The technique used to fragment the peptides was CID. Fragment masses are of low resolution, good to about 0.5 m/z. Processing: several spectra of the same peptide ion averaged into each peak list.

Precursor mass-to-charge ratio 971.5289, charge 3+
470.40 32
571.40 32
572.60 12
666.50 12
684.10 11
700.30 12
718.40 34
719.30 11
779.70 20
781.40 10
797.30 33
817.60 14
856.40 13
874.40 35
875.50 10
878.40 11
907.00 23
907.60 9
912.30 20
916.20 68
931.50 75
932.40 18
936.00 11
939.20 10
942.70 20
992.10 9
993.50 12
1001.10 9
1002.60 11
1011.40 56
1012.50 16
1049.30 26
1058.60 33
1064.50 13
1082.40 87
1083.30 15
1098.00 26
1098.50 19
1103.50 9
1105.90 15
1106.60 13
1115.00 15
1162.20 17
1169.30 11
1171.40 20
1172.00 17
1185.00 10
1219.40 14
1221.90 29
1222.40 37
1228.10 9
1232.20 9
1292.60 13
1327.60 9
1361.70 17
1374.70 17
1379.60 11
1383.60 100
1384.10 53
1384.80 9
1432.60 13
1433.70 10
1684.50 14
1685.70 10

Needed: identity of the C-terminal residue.
K, lysine.

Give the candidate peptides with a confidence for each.
TQDLLLLDVAPLSMGIETAGGVM[Oxidation]TPLIK
Probability: 99%

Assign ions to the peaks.
1383.60: b27++, 1082.40: b10, 931.50: y9, 916.20: y18++, 1011.40: b9, 1222.40: b24++, 874.40: y8, 718.40: y6, 1058.60: y21++, 797.30: b7, 470.40: y4, 571.40: y5, 1098.00: b22++, 912.30: b8, 1171.40: b23++ or y23++, 932.40: y9 iso1, 1374.70: b27-H2O++, 1361.70: b13-H2O, 1012.50: b9 iso1, 1083.30: b10 iso1, 1115.00: y22++, 817.60: y7, 856.40: y8-H2O, 1064.50: b10-H2O, 1292.60: b12, 993.50: b9-H2O, 572.60: y5 iso1, 700.30: y6-H2O, 1002.60: y10, 719.30: y6 iso1, 1379.60: b13, 875.50: y8 iso1, 1327.60: y13-H2O or b26++, 1001.10: y20++, 1103.50: y11, 1228.10: y24++